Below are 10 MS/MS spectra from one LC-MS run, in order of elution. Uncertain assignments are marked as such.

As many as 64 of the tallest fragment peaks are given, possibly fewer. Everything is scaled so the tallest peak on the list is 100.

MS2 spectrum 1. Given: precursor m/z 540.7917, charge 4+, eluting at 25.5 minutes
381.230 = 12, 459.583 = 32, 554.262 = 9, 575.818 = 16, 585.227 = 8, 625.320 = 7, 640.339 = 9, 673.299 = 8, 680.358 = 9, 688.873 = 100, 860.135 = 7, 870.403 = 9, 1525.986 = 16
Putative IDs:
  EGQSIGVIPEGIDK[+57.0215]NGKPHK (outside chance)
  EGQSIGVIPEGIDKNGK[+57.0215]PHK (outside chance)
Positional isomers that this scan does not fully resolve.
Matched peaks (best match):
* 688.87 = y12^2+
* 459.58 = y12^3+
* 575.82 = y10^2+
* 381.23 = y3
* 640.34 = y11^2+
* 554.26 = b6-H2O
* 680.36 = y12-NH3^2+

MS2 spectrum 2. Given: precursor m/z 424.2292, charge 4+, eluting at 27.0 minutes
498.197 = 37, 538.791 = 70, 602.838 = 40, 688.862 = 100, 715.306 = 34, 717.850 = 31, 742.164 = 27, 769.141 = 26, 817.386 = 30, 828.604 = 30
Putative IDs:
  FGLGDKPANK[+57.0215]DYALK (outside chance)
Matched peaks:
* 688.86 = y12^2+
* 538.79 = y9^2+
* 602.84 = y10^2+
* 717.85 = b13^2+

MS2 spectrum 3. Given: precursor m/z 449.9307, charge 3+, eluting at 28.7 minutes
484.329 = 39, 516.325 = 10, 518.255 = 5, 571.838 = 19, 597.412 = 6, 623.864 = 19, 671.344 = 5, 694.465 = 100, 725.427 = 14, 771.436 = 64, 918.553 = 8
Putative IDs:
  TSQLSHPLPVLR (secure)
Matched peaks:
* 694.47 = y6
* 484.33 = y4
* 623.86 = y11^2+
* 571.84 = y10-NH3^2+
* 516.33 = y9^2+
* 918.55 = y8
* 597.41 = y5

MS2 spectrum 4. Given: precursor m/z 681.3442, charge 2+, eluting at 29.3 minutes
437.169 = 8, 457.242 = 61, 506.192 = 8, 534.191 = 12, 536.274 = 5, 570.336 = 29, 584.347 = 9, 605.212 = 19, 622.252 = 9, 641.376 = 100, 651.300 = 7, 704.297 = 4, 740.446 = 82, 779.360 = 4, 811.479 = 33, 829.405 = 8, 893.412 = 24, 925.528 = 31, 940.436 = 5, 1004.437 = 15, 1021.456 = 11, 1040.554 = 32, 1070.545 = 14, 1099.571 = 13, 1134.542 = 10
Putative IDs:
  TGYDNAVALPAGGR (probable)
Matched peaks:
* 641.38 = y7
* 740.45 = y8
* 811.48 = y9
* 1040.55 = y11
* 925.53 = y10
* 570.34 = y6
* 534.19 = b5-NH3
* 622.25 = b6
* 437.17 = b4
* 704.30 = b7-NH3

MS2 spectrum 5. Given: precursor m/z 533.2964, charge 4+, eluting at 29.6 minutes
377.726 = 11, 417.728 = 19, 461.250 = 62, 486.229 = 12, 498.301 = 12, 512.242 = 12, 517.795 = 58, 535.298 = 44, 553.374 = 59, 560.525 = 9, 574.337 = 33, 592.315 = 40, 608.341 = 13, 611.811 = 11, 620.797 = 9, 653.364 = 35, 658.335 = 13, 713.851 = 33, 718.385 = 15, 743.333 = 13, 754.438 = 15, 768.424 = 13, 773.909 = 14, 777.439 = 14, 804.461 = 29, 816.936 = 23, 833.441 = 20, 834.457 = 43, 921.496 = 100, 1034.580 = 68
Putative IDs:
  VIGVEPTESAILSGGK[+57.0215]PGPHK (outside chance)
  VIGVEPTESAILSGGKPGPH[+57.0215]K (outside chance)
Positional isomers that this scan does not fully resolve.
Matched peaks (best match):
* 921.50 = y9
* 1034.58 = y10
* 461.25 = y9^2+
* 517.80 = y10^2+
* 535.30 = y5
* 834.46 = y8
* 653.36 = y13^2+
* 574.34 = y11^2+
* 816.94 = y16^2+
* 417.73 = y8^2+
* 777.44 = y7
* 768.42 = y15^2+
* 498.30 = b5

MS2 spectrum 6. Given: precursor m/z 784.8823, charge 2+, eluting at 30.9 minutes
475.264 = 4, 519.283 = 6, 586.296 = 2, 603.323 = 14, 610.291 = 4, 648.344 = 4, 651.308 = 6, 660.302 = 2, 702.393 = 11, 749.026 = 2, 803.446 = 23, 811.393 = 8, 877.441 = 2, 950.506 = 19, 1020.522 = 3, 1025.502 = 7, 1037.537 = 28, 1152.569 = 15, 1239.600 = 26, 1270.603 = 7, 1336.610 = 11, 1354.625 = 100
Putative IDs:
  TIDSDSFTVQNSVR (secure)
Matched peaks:
* 1354.63 = y12
* 1037.54 = y9
* 1239.60 = y11
* 803.45 = y7
* 950.51 = y8
* 1152.57 = y10
* 603.32 = y5
* 702.39 = y6
* 1336.61 = y12-H2O
* 475.26 = y4
* 1020.52 = y9-NH3
* 586.30 = y5-NH3

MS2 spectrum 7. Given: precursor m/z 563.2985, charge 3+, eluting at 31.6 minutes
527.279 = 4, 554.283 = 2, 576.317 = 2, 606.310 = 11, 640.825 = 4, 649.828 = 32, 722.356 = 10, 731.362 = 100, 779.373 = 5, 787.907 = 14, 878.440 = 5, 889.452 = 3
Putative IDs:
  LLYSSAFSSRSLGGSR (probable)
Matched peaks:
* 731.36 = y14^2+
* 649.83 = y13^2+
* 787.91 = y15^2+
* 606.31 = y12^2+
* 722.36 = y14-H2O^2+
* 527.28 = y10^2+
* 640.83 = y13-H2O^2+
* 889.45 = y9-NH3
* 554.28 = y11-NH3^2+
* 576.32 = y6

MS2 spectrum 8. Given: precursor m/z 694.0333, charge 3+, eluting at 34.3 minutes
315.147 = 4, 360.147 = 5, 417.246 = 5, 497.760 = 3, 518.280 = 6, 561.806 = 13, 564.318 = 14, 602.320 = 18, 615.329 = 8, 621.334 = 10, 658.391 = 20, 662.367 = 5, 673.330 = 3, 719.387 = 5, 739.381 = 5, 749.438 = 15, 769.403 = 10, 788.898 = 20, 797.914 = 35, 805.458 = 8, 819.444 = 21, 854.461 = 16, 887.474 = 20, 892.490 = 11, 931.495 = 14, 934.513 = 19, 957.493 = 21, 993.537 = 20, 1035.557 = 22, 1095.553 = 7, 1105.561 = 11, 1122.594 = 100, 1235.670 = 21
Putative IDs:
  FAGPLGTNSISTNAK[+57.0215]FEIR (favoured)
Matched peaks:
* 1122.59 = y9
* 797.91 = y14^2+
* 1035.56 = y8
* 1235.67 = y10
* 788.90 = y14-H2O^2+
* 934.51 = y7
* 602.32 = y16^3+
* 854.46 = y15^2+
* 749.44 = y5
* 931.50 = y17^2+
* 564.32 = y4
* 561.81 = y9^2+
* 1105.56 = y9-NH3
* 769.40 = y13^2+
* 621.33 = y17^3+
* 518.28 = y8^2+
* 417.25 = y3

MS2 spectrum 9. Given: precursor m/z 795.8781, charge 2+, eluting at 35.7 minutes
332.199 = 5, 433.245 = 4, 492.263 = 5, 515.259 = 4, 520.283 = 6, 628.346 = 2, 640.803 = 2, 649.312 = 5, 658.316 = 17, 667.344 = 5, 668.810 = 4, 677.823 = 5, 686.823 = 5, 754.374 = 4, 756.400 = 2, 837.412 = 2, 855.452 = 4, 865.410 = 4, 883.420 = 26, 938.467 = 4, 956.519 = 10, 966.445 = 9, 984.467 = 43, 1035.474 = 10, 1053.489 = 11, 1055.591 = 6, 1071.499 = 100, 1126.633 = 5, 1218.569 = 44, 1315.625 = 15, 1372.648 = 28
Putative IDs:
  FAGPFSTT[+27.9949]SFSTNAK (favoured)
  FAGPFSTTS[+27.9949]FSTNAK (outside chance)
Positional isomers that this scan does not fully resolve.
Matched peaks (best match):
* 1071.50 = b10
* 1218.57 = y11
* 984.47 = y9
* 1372.65 = y13
* 883.42 = y8
* 658.32 = y12^2+
* 1315.63 = y12
* 1053.49 = y10-H2O
* 966.45 = y9-H2O
* 520.28 = y5
* 686.82 = y13^2+
* 649.31 = y12-H2O^2+
* 677.82 = y13-H2O^2+
* 667.34 = y6
* 332.20 = y3
* 865.41 = y8-H2O
* 433.25 = y4
* 754.37 = y7

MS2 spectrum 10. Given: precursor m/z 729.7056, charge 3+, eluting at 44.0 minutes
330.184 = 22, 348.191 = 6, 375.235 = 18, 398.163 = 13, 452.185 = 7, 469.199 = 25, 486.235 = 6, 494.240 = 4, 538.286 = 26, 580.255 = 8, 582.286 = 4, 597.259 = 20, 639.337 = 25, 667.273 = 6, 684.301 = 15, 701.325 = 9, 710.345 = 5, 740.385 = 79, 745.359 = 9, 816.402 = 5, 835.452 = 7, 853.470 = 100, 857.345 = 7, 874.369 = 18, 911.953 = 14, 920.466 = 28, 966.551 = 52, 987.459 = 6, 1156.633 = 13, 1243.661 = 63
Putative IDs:
  FSLPADNAQSW[+3.9949]LLTTYLDK (probable)
Matched peaks:
* 853.47 = y7
* 740.39 = y6
* 1243.66 = y10
* 966.55 = y8
* 920.47 = y16^2+
* 538.29 = y4
* 639.34 = y5
* 330.18 = b3-H2O
* 911.95 = y16-NH3^2+
* 1156.63 = y9
* 745.36 = b7
* 835.45 = y7-H2O
* 348.19 = b3
* 816.40 = b8

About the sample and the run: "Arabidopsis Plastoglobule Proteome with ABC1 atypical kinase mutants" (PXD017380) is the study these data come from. Sample origin: Arabidopsis thaliana. Enzymatic digestion was performed using trypsin. Analysis was carried out on Q Exactive.